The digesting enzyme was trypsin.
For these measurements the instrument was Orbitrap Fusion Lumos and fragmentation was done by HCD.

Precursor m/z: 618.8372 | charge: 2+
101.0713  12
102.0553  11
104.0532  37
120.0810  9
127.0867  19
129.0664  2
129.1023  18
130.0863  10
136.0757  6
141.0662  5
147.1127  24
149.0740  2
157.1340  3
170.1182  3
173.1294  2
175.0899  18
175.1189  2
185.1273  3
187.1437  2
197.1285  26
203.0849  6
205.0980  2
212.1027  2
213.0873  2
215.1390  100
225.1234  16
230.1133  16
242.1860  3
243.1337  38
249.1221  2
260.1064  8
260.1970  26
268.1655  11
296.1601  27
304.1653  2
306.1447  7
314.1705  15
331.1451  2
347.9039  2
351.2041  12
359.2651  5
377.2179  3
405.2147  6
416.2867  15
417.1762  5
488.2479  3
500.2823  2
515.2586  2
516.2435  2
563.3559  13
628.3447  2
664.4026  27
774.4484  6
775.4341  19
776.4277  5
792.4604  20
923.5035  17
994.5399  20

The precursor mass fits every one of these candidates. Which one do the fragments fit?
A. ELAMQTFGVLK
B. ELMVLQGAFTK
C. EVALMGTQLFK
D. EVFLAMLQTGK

Option A, ELAMQTFGVLK.

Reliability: firm, 99%
Assigned peaks:
m/z 215.1390: a2+
m/z 243.1337: b2+
m/z 104.0532: Imm-M
m/z 296.1601: b3-H2O+
m/z 664.4026: y6+
m/z 260.1970: y2+
m/z 147.1127: y1+
m/z 994.5399: y9+
m/z 792.4604: y7+
m/z 775.4341: y7-NH3+
m/z 129.1023: y1-H2O+
m/z 175.0899: internal AM-CO
m/z 923.5035: y8+
m/z 230.1133: internal QT
m/z 225.1234: b2-H2O+
m/z 314.1705: b3+
m/z 416.2867: y4+
m/z 563.3559: y5+
m/z 101.0713: Imm-Q
m/z 102.0553: a1+
m/z 130.0863: y1-NH3+
m/z 120.0810: Imm-F
m/z 260.1064: internal MQ
m/z 306.1447: internal TFG
m/z 203.0849: internal AM
m/z 405.2147: internal TFGV
m/z 774.4484: y7-H2O+
m/z 359.2651: y3+
m/z 242.1860: y2-H2O+
m/z 185.1273: internal LA
m/z 157.1340: internal LA-CO
m/z 249.1221: internal TF
m/z 304.1653: internal FGV
m/z 212.1027: internal QT-H2O
m/z 331.1451: internal AMQ
m/z 205.0980: internal FG